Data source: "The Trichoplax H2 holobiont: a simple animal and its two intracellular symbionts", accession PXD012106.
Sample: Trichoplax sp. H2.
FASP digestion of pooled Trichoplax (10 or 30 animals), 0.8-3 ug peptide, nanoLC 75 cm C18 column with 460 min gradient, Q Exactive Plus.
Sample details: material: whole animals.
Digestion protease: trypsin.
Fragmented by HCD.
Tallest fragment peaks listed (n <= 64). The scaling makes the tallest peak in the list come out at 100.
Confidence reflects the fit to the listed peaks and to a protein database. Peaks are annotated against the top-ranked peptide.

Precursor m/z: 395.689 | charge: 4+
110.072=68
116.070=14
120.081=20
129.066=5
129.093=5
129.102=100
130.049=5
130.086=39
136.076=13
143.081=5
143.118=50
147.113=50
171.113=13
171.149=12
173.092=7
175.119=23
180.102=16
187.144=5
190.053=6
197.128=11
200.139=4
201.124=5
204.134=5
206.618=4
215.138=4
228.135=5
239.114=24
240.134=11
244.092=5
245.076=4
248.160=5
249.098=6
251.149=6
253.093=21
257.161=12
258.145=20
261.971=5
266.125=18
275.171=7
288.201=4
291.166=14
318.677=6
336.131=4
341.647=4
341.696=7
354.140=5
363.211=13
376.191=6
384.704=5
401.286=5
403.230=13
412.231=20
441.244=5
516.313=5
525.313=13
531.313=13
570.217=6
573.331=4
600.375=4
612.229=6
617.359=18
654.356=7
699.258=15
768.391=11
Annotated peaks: y1+ +K at 147.113, y2+ +Q at 275.171, y3+ +H at 412.231, y3++ at 206.618, y4+ +L at 525.313, y5+ +E at 654.356, y6+ +N at 768.391, y6++ at 384.704, y7++ +L at 441.244, b5+ at 570.217, b6+ +E at 699.258, y1-H2O+ at 129.102, y1-NH3+ at 130.086, y2-H2O+ at 257.161, y2-NH3+ at 258.145, y5-H2O++ at 318.677, y6-NH3++ at 376.191, internal-THD-H2O at 336.131, internal-THD at 354.140, immonium H at 110.072
Leading candidate: STHDEELNELHQK - firm
PTMs: none
Molecular formula: C65H102N20O26
Calculated monoisotopic mass: 1578.7274 Da
Explained intensity: 47%
Bond coverage: 8 of 12
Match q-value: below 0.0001
Measured neutral mass: 1578.727 Da